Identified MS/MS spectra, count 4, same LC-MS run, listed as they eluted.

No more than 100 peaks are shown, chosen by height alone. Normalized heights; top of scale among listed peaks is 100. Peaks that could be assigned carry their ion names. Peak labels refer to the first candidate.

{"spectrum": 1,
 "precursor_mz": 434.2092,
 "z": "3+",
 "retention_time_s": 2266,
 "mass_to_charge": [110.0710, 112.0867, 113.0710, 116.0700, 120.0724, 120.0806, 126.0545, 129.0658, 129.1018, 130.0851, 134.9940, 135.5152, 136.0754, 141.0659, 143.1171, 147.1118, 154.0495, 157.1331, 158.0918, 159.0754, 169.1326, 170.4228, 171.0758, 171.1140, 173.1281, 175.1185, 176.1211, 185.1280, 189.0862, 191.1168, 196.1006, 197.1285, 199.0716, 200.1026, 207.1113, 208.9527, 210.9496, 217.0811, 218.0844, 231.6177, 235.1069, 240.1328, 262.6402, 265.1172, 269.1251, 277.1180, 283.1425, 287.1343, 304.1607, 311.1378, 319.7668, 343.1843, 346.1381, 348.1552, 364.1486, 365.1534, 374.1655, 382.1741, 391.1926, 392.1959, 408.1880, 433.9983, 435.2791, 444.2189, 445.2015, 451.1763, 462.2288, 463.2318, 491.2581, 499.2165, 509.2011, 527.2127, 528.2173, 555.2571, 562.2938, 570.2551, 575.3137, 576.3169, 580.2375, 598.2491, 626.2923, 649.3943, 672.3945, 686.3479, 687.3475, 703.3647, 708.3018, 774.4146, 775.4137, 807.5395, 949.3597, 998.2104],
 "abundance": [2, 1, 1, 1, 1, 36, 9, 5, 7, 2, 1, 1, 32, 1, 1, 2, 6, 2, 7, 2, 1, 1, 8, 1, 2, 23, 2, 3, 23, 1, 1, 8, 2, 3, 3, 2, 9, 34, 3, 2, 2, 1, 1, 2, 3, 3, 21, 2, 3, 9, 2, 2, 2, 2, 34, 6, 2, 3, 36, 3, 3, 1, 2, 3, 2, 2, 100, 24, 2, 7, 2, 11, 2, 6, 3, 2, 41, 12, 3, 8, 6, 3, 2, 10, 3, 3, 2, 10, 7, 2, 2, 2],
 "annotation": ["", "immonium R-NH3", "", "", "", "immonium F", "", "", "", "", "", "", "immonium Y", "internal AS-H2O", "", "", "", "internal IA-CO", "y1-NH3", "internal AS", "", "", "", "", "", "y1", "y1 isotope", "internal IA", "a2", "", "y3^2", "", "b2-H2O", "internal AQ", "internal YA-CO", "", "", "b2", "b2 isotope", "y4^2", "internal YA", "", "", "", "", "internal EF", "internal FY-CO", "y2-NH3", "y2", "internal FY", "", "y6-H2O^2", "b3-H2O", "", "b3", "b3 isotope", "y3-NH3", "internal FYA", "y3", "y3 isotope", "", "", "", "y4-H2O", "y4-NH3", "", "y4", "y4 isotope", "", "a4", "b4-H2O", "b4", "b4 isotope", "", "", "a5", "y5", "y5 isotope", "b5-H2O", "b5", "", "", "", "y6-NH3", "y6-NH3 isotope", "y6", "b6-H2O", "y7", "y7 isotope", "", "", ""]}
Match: SEFYAQIASER (high, 99%)

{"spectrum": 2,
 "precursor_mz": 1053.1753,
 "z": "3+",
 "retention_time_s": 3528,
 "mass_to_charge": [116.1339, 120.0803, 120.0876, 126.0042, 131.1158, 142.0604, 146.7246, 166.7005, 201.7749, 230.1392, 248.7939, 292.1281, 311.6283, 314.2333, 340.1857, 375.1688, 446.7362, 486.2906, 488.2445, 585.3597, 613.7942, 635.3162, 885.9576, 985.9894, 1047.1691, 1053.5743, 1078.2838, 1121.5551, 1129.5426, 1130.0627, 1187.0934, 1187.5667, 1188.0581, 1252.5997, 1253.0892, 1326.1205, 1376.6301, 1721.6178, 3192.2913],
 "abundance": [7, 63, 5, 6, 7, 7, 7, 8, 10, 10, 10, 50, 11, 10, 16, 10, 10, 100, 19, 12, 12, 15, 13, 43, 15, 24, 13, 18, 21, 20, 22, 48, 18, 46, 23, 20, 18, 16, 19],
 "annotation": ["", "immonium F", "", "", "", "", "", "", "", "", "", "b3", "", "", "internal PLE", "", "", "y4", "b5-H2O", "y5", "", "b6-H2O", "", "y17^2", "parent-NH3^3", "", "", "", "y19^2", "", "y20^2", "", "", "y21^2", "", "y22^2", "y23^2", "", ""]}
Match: SGFLTFMDTWSNPLEEHNHQSLVPLEK isolated at M+1 (fairly high, 90%)

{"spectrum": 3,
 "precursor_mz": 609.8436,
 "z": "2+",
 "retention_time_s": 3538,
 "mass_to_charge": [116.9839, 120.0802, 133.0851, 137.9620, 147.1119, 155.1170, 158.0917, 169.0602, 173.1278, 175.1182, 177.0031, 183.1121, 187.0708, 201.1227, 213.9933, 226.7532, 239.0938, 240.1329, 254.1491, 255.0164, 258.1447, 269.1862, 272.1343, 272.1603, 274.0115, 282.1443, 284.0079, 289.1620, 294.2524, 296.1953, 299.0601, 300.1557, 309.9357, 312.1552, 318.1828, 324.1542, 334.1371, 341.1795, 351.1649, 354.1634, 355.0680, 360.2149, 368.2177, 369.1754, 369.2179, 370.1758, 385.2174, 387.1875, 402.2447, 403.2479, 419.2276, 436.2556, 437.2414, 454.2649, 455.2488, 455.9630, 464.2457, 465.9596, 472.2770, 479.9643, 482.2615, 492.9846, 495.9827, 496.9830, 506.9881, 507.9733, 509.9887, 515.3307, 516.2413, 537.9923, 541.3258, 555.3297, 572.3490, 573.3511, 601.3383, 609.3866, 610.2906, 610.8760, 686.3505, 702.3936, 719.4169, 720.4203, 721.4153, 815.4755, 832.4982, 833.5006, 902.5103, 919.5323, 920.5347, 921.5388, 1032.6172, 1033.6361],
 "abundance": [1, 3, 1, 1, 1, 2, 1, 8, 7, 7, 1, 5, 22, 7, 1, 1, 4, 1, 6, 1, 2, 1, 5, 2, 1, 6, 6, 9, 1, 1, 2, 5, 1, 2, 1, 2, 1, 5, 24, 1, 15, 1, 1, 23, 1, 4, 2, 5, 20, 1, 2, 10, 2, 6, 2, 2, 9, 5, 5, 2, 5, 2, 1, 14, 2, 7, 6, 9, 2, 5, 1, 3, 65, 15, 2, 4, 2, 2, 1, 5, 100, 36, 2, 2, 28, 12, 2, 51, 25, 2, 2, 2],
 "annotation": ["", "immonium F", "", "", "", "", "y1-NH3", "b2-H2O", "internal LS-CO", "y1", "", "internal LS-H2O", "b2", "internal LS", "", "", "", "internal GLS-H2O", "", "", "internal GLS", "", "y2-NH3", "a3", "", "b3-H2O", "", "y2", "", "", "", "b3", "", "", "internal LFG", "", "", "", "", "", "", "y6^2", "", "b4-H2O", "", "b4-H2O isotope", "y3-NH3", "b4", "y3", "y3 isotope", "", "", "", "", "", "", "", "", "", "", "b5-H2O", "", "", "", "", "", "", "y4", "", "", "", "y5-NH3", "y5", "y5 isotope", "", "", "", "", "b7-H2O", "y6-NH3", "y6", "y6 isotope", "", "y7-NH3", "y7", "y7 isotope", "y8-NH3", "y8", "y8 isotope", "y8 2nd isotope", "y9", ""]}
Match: EGLSLFGILNR (high, 99%)

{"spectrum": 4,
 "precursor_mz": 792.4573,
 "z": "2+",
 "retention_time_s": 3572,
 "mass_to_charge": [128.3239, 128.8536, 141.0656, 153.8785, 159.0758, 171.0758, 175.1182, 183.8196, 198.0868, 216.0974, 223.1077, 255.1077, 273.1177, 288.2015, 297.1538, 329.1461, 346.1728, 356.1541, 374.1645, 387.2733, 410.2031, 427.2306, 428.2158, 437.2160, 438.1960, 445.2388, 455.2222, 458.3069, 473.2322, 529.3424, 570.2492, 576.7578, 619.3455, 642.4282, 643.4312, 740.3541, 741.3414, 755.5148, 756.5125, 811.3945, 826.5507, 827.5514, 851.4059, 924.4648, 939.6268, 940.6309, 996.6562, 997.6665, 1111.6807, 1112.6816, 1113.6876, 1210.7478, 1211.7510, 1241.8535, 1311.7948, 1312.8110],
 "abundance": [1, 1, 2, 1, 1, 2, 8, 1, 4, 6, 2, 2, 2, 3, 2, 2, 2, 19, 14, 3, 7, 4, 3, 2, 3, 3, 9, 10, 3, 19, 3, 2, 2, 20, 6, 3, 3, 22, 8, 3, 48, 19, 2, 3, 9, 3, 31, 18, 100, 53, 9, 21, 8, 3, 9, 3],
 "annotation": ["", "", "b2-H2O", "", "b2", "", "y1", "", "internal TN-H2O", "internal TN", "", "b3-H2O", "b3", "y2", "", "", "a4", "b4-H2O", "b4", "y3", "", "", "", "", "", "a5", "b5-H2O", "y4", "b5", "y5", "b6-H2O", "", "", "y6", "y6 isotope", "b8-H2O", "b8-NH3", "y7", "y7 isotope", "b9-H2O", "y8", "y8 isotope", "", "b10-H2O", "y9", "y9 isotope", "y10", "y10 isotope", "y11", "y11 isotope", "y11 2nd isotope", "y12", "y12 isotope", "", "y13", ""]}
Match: GTNTVDGLALLAAVLR (high, 99%)

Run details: Sample from Homo sapiens. Proteolysis: trypsin. Peptide fragmentation: HCD.